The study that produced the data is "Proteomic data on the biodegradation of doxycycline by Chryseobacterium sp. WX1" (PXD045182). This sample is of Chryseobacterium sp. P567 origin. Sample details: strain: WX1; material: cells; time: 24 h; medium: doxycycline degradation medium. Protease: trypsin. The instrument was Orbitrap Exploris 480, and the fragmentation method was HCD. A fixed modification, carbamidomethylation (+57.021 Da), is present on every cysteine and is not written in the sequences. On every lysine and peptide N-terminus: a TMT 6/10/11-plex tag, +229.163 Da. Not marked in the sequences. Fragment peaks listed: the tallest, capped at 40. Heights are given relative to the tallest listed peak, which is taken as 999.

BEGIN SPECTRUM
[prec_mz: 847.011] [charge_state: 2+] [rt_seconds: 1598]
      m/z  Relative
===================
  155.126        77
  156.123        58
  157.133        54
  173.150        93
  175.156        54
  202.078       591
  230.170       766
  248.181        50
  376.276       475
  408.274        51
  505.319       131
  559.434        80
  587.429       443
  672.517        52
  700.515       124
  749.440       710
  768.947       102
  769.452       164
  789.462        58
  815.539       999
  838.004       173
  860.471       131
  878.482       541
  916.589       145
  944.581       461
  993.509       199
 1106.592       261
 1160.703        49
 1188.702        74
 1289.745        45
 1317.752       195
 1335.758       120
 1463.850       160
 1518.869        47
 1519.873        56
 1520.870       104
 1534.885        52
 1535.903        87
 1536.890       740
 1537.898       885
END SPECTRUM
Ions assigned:
- y1, 376.276
- y2, 505.319
- y4, 749.440
- y5, 878.482
- y6, 993.509
- y7, 1106.592
- b1, 587.429
- b2, 700.515
- b3, 815.539
- b4, 944.581
- b6, 1188.702
- b7, 1317.752
- y5-H2O, 860.471
- a1, 559.434
- a2, 672.517
- a4, 916.589
- a6, 1160.703
- a7, 1289.745
- prec-H2O 2+, 838.004
- tag ion, 230.170
Sequence: KIDEPFEK (prob. 0.99)
PTMs: only the fixed ones | Chemical formula: C70[13C]12H132N13[15N]3O21 | Share of listed intensity explained: 63% | Bonds covered: 6 of 7 | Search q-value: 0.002 | Observed mass: 1692.007 Da